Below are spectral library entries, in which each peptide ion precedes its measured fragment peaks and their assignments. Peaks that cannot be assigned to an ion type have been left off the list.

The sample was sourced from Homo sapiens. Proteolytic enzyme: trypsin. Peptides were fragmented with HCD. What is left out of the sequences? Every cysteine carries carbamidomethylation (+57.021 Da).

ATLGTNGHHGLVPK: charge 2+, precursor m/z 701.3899
| 129.103 | 143 | (y1-H2O);
| 145.099 | 54 | (a2);
| 147.114 | 112 | (y1);
| 173.094 | 102 | (b2);
| 226.157 | 191 | (y2-H2O);
| 244.168 | 999 | (y2);
| 268.168 | 83 | (b3-H2O);
| 343.238 | 98 | (y3);
| 407.241 | 39 | (int. HGLV);
| 513.344 | 49 | (y5);
| 530.279 | 67 | (b11++);
| 558.806 | 78 | (y11++);
| 579.810 | 65 | (b12++);
| 615.343 | 67 | (y12++);
| 615.848 | 90 | (y12++ isotope);
| 650.405 | 66 | (y6);
| 692.383 | 92 | (p-H2O++);
| 692.883 | 140 | (p-NH3++);
| 752.374 | 55 | (b8);
| 844.483 | 44 | (y8);
| 889.433 | 59 | (b9);
| 946.451 | 49 | (b10);
| 958.524 | 52 | (y9);
| 1059.547 | 193 | (b11);
| 1116.594 | 70 | (y11);
| 1140.597 | 104 | (b12-H2O);
| 1158.614 | 509 | (b12)
Certainty: confident, 99%